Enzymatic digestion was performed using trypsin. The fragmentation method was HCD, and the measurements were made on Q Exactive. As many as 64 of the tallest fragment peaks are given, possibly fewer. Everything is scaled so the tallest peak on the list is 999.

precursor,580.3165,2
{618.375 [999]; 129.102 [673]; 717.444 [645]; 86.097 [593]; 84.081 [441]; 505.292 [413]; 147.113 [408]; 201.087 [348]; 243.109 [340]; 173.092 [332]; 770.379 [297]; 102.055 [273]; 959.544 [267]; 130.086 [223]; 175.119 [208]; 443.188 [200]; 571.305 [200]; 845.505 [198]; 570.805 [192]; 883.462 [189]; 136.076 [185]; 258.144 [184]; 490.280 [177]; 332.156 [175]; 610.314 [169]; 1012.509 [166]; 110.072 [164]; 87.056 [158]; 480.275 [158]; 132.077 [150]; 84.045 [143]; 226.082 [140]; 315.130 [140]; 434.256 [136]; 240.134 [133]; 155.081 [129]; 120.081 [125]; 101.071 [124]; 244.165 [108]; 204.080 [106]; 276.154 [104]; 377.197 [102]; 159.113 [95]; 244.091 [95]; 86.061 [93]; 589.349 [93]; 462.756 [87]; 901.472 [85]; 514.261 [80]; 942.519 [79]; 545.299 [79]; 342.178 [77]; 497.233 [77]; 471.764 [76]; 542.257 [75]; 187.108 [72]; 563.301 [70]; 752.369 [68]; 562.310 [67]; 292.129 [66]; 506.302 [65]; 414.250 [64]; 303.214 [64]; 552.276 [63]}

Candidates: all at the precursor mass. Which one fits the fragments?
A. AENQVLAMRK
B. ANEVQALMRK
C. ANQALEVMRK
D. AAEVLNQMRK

Best fit: A

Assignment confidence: near certain, 99%
Marked peaks: 147.113 [y1+ +K], 303.214 [y2+ +R], 434.256 [y3+ +M], 505.292 [y4+ +A], 618.375 [y5+ +L], 717.444 [y6+ +V], 845.505 [y7+ +Q], 959.544 [y8+ +N], 480.275 [y8++], 201.087 [b2+ +AE], 315.130 [b3+ +N], 443.188 [b4+ +Q], 542.257 [b5+ +V], 129.102 [y1-H2O+], 130.086 [y1-NH3+], 942.519 [y8-NH3+], 471.764 [y8-NH3++], 173.092 [a2+], 514.261 [a5+], 571.305 [precursor-H2O++], 226.082 [int. EN-H2O], 243.109 [int. NQ], 244.091 [int. EN], 342.178 [int. NQV], 84.045 [Imm-E-H2O], 84.081 [Imm-K-NH3], 86.097 [Imm-L/I], 87.056 [Imm-N], 101.071 [Imm-Q], 102.055 [Imm-E]